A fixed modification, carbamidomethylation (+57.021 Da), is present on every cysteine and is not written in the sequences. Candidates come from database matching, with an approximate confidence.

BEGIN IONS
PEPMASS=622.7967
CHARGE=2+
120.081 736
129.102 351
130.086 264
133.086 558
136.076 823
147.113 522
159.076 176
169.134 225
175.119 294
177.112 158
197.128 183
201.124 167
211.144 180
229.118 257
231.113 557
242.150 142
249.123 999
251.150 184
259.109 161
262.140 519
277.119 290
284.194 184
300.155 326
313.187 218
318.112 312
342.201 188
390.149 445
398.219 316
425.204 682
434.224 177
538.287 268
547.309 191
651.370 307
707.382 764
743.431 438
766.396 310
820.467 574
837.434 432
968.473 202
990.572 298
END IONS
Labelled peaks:
- 120.081: imm F
- 129.102: y1-H2O
- 130.086: y1-NH3
- 136.076: imm Y
- 147.113: y1
- 201.124: internal DL-CO
- 229.118: internal DL
- 249.123: a2
- 259.109: b2-H2O
- 262.140: y2
- 277.119: b2
- 300.155: internal ADL
- 318.112: internal MAD
- 342.201: internal DLL
- 390.149: b3-H2O
- 425.204: y3
- 538.287: y4
- 651.370: y5
- 766.396: y6
- 837.434: y7
- 968.473: y8
Putative peptide: EFMADLLYDK
Conf.: 99%
Not ruled out: none in contention
Modified residues: none
Theoretical neutral mass: 1243.5795 Da
Matched intensity: 60%

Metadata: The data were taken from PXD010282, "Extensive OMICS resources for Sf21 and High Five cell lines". Organisms in this study: Spodoptera frugiperda and Trichoplusia ni. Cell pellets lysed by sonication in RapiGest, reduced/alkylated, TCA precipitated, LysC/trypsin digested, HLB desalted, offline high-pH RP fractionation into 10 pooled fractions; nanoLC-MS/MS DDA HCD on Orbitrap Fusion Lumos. Conditions of this sample: strain: Sf21; material: cells; extract: tryptic peptides, high pH reversed-phase prefractionated; method: MaxQuant Andromeda peak list, HCD FTMS. The peptides come from proteins digested with trypsin. Fragments with a clear isotope pattern were recalculated as singly charged ions.